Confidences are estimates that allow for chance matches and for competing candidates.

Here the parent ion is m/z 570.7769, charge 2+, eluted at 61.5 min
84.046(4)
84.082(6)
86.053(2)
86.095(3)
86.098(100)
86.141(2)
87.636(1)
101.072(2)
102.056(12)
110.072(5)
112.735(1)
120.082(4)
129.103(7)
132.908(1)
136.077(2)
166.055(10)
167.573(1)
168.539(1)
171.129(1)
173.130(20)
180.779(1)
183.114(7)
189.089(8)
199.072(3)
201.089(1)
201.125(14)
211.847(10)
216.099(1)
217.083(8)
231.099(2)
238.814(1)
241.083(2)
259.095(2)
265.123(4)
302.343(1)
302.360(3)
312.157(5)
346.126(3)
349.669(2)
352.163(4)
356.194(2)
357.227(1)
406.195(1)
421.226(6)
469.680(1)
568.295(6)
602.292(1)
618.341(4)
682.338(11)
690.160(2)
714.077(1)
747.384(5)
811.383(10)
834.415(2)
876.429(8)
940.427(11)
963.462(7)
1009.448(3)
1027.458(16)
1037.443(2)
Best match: ISEENFRVM[+15.9949], 0.99
Molecular formula: C48H77N13O17S | Precursor error: +9.8 ppm | Bonds covered: 8 of 8 | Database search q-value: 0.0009 | From protein: Kinesin-like protein KIF11 (KIF11, P52732) | Position in protein: 400-408 | Observed mass: 1139.539 Da | Residues the ladder does not order: none
Peaks accounted for:
84.046(4) [imm(E-H2O)]
84.082(6) [?]
86.053(2) [?]
86.095(3) [?]
86.098(100) [imm(L/I)]
86.141(2) [?]
87.636(1) [?]
101.072(2) [?]
102.056(12) [imm(E)]
110.072(5) [?]
112.735(1) [?]
120.082(4) [imm(F)]
129.103(7) [?]
132.908(1) [?]
136.077(2) [?]
166.055(10) [y1]
167.573(1) [?]
168.539(1) [?]
171.129(1) [?]
173.130(20) [a2]
180.779(1) [?]
183.114(7) [b2-H2O]
189.089(8) [int(SE-CO)]
199.072(3) [int(SE-H2O)]
201.089(1) [?]
201.125(14) [b2]
211.847(10) [?]
216.099(1) [?]
217.083(8) [int(SE)]
231.099(2) [int(EE-CO)]
238.814(1) [?]
241.083(2) [int(EE-H2O)]
259.095(2) [int(EE)]
265.123(4) [y2]
302.343(1) [?]
302.360(3) [?]
312.157(5) [b3-H2O]
346.126(3) [int(SEE)]
349.669(2) [?]
352.163(4) [?]
356.194(2) [?]
357.227(1) [y3-CH4SO]
406.195(1) [y6 2+]
421.226(6) [y3]
469.680(1) [?]
568.295(6) [y4]
602.292(1) [?]
618.341(4) [y5-CH4SO]
682.338(11) [y5]
690.160(2) [?]
714.077(1) [?]
747.384(5) [y6-CH4SO]
811.383(10) [y6]
834.415(2) [?]
876.429(8) [b7]
940.427(11) [y7]
963.462(7) [y8-CH4SO]
1009.448(3) [y8-H2O]
1027.458(16) [y8]
1037.443(2) [?]

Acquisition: The analysed material came from Homo sapiens. Experimental condition: strain: HAP1; material: cultured cells; extract: HLA class I immunopeptides (W6/32 immunoprecipitation). There was no protease digestion in this experiment. Peptides were fragmented with HCD and the spectra were recorded on Q Exactive HF.